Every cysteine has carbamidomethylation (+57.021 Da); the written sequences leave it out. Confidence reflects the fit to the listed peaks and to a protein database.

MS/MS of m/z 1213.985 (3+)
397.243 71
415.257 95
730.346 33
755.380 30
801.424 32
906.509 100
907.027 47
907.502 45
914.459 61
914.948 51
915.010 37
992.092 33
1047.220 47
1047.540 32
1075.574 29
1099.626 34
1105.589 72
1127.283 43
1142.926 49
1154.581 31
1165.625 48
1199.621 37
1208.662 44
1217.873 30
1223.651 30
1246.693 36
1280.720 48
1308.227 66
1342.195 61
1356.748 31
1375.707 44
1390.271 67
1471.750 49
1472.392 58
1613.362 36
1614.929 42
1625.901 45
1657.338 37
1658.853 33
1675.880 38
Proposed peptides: unassigned
Neutral mass: 3638.933 Da

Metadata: Sample species: Ovis aries. The digesting enzyme was trypsin. Run on timsTOF Pro.